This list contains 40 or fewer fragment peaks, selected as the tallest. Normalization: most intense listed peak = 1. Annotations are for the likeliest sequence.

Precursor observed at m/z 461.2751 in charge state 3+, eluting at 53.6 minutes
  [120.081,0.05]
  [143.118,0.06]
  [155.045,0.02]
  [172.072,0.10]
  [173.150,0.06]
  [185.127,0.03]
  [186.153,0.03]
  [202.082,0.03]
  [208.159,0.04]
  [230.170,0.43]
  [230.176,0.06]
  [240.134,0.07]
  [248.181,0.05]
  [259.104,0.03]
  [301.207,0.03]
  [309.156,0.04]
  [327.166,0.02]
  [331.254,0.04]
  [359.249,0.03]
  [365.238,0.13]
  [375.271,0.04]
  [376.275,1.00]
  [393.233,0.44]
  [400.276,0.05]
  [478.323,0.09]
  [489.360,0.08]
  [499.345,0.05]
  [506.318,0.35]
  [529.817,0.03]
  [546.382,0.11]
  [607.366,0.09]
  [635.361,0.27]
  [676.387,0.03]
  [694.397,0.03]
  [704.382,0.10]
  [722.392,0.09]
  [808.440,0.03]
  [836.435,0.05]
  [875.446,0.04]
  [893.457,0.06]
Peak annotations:
* 172.072 = internal NG
* 202.082 = internal SN
* 230.170 = cleaved tag
* 259.104 = internal SNG
* 359.249 = y1-NH3
* 365.238 = a1
* 376.275 = y1
* 393.233 = b1
* 478.323 = a2
* 489.360 = y2
* 506.318 = b2
* 546.382 = y3
* 607.366 = a3
* 635.361 = b3
* 694.397 = a4
* 704.382 = b4-H2O
* 722.392 = b4
* 808.440 = a5
* 836.435 = b5
* 875.446 = b6-H2O
* 893.457 = b6
Interpretation: [TMT6plex]-YLESNGIK[TMT6plex] [very high]
Modified residues: a TMT 6/10/11-plex tag on the N-terminus and a TMT 6/10/11-plex tag on K8
Formula: C57[13C]8H106N12[15N]2O18
Precursor error: +1.2 ppm
Explained intensity: 82%
Cleavages seen: 7 of 7
Measured neutral mass: 1380.803 Da

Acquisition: Species sampled: Homo sapiens. Peptides were generated by digestion with trypsin. The fragmentation method was HCD, and the measurements were made on Q Exactive HF.